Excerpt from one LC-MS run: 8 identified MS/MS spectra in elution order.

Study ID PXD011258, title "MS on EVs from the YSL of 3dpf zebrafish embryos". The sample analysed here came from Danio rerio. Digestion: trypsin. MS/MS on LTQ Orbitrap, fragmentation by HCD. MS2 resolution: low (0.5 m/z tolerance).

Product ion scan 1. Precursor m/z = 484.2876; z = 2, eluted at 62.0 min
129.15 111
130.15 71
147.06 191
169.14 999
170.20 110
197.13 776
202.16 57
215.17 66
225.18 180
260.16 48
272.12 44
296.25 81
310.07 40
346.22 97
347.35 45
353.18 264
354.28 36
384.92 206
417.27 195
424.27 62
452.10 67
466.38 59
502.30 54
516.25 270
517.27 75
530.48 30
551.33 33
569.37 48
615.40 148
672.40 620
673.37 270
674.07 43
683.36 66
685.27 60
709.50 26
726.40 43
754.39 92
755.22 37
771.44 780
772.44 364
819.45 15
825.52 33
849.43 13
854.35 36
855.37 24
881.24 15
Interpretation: [Delta:H(2)C(2)]-AVVGVVAGGGR, probability 0.85
Matched peaks: 169.14 is a2+ | 197.13 is b2+ | 215.17 is y2-NH3+ | 272.12 is y3-NH3+ | 296.25 is b3+ | 346.22 is y4+ | 353.18 is b4+ | 354.28 is b4+ iso1 | 417.27 is y5+ | 424.27 is a5+ | 516.25 is y6+ | 517.27 is y6+ iso1 | 551.33 is b6+ | 615.40 is y7+ | 672.40 is y8+ | 673.37 is y8+ iso1 | 754.39 is y9-NH3+ | 755.22 is y9-NH3+ iso1 | 771.44 is y9+ | 772.44 is y9+ iso1

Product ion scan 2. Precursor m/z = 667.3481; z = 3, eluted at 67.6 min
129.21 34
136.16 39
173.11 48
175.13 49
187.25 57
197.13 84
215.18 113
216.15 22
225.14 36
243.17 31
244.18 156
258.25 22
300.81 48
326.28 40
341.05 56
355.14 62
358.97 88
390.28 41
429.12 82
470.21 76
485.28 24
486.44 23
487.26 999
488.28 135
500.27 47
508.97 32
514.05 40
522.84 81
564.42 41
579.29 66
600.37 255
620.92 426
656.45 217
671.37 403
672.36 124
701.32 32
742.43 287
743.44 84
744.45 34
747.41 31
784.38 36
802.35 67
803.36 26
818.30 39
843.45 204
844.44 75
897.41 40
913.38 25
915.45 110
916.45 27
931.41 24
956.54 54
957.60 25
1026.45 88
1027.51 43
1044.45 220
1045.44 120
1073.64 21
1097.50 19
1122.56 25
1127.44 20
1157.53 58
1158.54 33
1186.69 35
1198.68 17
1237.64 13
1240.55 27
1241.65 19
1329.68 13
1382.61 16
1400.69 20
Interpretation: [Acetyl]-ATNSEKEIELTAALPSQR, probability 0.85
Matched peaks: 175.13 is y1+ | 197.13 is b2-H2O+ | 215.18 is b2+ | 244.18 is y4++ | 300.81 is y5++ | 390.28 is y3+ | 487.26 is y4+ | 488.28 is y4+ iso1 | 522.84 is b9++ | 579.29 is b10++ | 600.37 is y5+ | 620.92 is b11-H2O++ | 656.45 is b12-H2O++ | 671.37 is y6+ | 672.36 is y6+ iso1 | 742.43 is y7+ | 743.44 is y7+ iso1 | 802.35 is b7+ | 803.36 is b7+ iso1 | 843.45 is y8+ | 844.44 is y8+ iso1 | 897.41 is b8-H2O+ | 913.38 is b17++ | 915.45 is b8+ | 916.45 is b8+ iso1 | 956.54 is y9+ | 957.60 is y9+ iso1 | 1026.45 is b9-H2O+ | 1027.51 is b9-H2O+ iso1 | 1044.45 is b9+ | 1045.44 is b9+ iso1 | 1157.53 is b10+ | 1158.54 is b10+ iso1 | 1198.68 is y11+ | 1329.68 is b12+ | 1400.69 is b13+

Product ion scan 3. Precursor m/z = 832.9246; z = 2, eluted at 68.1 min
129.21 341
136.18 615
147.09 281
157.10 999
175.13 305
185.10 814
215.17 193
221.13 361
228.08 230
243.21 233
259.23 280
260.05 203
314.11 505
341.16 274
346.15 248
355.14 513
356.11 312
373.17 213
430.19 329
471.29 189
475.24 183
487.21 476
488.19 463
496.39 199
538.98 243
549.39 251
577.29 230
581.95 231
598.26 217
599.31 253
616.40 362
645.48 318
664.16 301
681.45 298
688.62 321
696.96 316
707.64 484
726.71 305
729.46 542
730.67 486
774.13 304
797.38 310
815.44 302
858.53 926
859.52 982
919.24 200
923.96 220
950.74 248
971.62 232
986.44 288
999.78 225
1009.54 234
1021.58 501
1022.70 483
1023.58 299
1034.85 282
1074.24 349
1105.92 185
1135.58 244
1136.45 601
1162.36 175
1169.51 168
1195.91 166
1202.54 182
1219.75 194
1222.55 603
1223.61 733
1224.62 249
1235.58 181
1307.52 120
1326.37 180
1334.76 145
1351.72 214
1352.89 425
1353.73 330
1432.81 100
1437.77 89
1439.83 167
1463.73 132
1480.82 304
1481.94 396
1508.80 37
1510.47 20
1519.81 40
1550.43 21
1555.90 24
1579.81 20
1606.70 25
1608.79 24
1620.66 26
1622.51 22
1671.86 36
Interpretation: ALEESNYELEGK[Acetyl]IK, probability 0.90
Matched peaks: 129.21 is y1-H2O+ | 136.18 is Imm-Y | 147.09 is y1+ | 157.10 is a2+ | 185.10 is b2+ | 243.21 is y2-NH3+ | 314.11 is b3+ | 430.19 is y3+ | 487.21 is y4+ | 598.26 is y5-H2O+ | 599.31 is y5-NH3+ | 616.40 is y5+ | 729.46 is y6+ | 797.38 is y13++ | 858.53 is y7+ | 919.24 is b8-NH3+ | 1021.58 is y8+ | 1135.58 is y9+ | 1222.55 is y10+ | 1235.58 is b11+ | 1351.72 is y11+ | 1463.73 is y12-NH3+ | 1480.82 is y12+

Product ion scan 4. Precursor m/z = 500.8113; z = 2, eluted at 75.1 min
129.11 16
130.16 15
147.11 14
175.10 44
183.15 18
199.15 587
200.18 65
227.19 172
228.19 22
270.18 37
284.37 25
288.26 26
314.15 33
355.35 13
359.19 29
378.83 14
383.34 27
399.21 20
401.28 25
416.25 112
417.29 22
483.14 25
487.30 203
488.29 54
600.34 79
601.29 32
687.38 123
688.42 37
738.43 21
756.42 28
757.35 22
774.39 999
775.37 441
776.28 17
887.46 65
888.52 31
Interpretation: LISSLAGALR, probability 0.99
Matched peaks: 175.10 is y1+ | 199.15 is a2+ | 227.19 is b2+ | 270.18 is y2-H2O+ | 288.26 is y2+ | 314.15 is b3+ | 359.19 is y3+ | 383.34 is b4-H2O+ | 399.21 is y4-NH3+ | 401.28 is b4+ | 416.25 is y4+ | 417.29 is y4+ iso1 | 487.30 is y5+ | 488.29 is y5+ iso1 | 600.34 is y6+ | 601.29 is y6+ iso1 | 687.38 is y7+ | 688.42 is y7+ iso1 | 756.42 is y8-H2O+ | 774.39 is y8+ | 775.37 is y8+ iso1 | 887.46 is y9+ | 888.52 is y9+ iso1

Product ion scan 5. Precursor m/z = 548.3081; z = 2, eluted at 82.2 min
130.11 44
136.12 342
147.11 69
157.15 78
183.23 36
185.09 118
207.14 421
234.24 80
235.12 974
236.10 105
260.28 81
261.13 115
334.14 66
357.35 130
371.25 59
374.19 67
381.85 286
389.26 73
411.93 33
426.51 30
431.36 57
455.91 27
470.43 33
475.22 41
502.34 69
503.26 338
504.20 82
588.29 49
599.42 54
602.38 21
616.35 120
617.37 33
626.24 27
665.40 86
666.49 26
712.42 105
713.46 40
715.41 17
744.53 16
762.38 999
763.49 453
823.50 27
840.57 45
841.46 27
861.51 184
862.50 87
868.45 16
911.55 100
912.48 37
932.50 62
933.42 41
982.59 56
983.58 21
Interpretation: YAVPYIEIK, probability 0.99
Matched peaks: 130.11 is y1-NH3+ | 147.11 is y1+ | 207.14 is a2+ | 235.12 is b2+ | 260.28 is y2+ | 334.14 is b3+ | 371.25 is y3-H2O+ | 381.85 is y6++ | 389.26 is y3+ | 502.34 is y4+ | 665.40 is y5+ | 666.49 is y5+ iso1 | 744.53 is y6-H2O+ | 762.38 is y6+ | 763.49 is y6+ iso1 | 861.51 is y7+ | 862.50 is y7+ iso1

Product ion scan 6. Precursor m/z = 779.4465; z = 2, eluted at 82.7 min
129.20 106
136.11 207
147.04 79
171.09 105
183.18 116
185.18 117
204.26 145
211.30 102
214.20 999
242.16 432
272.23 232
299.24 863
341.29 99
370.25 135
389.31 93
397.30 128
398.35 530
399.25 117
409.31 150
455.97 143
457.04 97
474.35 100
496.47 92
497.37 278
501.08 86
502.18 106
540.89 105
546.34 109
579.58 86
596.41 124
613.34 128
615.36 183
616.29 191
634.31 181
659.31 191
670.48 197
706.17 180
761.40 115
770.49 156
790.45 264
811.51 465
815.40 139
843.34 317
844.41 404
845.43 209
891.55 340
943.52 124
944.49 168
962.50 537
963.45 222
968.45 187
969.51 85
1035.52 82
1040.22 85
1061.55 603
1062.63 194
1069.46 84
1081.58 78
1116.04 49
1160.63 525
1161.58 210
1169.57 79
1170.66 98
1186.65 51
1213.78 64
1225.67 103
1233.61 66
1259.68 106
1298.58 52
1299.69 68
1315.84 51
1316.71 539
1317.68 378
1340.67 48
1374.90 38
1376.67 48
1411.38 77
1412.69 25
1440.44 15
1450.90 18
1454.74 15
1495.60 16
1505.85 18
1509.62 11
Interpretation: [Carbamidomethyl]-AIGVVVATGVSTEIGK, probability 0.85
Matched peaks: 129.20 is b1+ or y1-H2O+ | 147.04 is y1+ | 204.26 is y2+ | 214.20 is a2+ | 242.16 is b2+ | 299.24 is b3+ or y3-H2O+ | 370.25 is a4+ | 398.35 is b4+ | 399.25 is b4+ iso1 | 497.37 is b5+ | 596.41 is b6+ | 616.29 is y6-H2O+ | 634.31 is y6+ | 770.49 is p-H2O++ | 790.45 is y8+ | 891.55 is y9+ | 944.49 is y10-H2O+ | 962.50 is y10+ | 963.45 is y10+ iso1 | 1061.55 is y11+ | 1062.63 is y11+ iso1 | 1160.63 is y12+ | 1161.58 is y12+ iso1 | 1213.78 is a13+ | 1259.68 is y13+ | 1299.69 is y14-NH3+ | 1316.71 is y14+ | 1317.68 is y14+ iso1 | 1412.69 is y15-NH3+

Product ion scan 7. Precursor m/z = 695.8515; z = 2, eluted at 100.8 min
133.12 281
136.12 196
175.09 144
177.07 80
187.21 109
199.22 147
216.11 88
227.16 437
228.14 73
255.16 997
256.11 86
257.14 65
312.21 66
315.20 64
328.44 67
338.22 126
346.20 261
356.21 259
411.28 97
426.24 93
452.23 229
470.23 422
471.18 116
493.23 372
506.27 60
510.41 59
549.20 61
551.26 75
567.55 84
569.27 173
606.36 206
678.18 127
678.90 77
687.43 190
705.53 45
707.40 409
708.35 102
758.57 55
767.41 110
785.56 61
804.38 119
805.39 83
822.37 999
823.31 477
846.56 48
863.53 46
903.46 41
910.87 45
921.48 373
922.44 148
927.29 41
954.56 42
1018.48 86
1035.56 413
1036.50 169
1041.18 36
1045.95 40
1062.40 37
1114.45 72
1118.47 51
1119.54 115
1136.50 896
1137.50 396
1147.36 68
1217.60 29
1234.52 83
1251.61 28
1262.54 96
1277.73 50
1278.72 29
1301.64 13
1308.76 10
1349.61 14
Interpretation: [Delta:H(2)C(2)]-IDTNVDTLFGNR, probability 0.90
Matched peaks: 175.09 is y1+ | 227.16 is a2+ | 255.16 is b2+ | 338.22 is b3-H2O+ | 346.20 is y3+ | 356.21 is b3+ | 452.23 is b4-H2O+ | 470.23 is b4+ | 471.18 is b4+ iso1 | 493.23 is y4+ | 551.26 is b5-H2O+ | 569.27 is b5+ | 606.36 is y5+ | 707.40 is y6+ | 708.35 is y6+ iso1 | 767.41 is b7-H2O+ | 785.56 is b7+ | 804.38 is y7-H2O+ | 822.37 is y7+ | 823.31 is y7+ iso1 | 903.46 is y8-H2O+ | 921.48 is y8+ | 922.44 is y8+ iso1 | 1018.48 is y9-NH3+ | 1035.56 is y9+ | 1036.50 is y9+ iso1 | 1118.47 is y10-H2O+ | 1119.54 is y10-NH3+ | 1136.50 is y10+ | 1137.50 is y10+ iso1 | 1234.52 is y11-NH3+ | 1251.61 is y11+

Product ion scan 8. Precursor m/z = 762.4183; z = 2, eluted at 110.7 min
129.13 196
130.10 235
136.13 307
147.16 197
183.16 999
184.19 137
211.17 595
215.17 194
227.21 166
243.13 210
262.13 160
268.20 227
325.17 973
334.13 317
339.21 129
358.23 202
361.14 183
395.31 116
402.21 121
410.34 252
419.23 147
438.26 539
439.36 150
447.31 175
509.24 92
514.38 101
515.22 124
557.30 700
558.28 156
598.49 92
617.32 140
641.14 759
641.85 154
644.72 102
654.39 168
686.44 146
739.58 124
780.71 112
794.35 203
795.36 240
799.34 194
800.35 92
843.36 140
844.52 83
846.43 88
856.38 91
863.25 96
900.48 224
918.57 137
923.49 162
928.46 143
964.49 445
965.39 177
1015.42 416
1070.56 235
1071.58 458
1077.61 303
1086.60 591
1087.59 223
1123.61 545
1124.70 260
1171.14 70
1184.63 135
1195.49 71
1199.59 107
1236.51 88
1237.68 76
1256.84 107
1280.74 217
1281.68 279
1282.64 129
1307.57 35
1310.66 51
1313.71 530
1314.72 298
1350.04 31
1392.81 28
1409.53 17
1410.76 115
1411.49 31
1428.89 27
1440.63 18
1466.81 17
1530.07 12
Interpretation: [Delta:H(2)C(2)]-IAGGLASELEPVVDK, probability 0.85
Matched peaks: 129.13 is y1-H2O+ | 130.10 is y1-NH3+ | 147.16 is y1+ | 183.16 is a2+ | 211.17 is b2+ | 262.13 is y2+ | 268.20 is b3+ | 325.17 is b4+ | 361.14 is y3+ | 410.34 is a5+ | 438.26 is b5+ | 439.36 is b5+ iso1 | 509.24 is b6+ | 557.30 is y5+ | 558.28 is y5+ iso1 | 686.44 is y6+ | 799.34 is y7+ | 800.35 is y7+ iso1 | 928.46 is y8+ | 1015.42 is y9+ | 1086.60 is y10+ | 1087.59 is y10+ iso1 | 1199.59 is y11+ | 1313.71 is y13+ | 1314.72 is y13+ iso1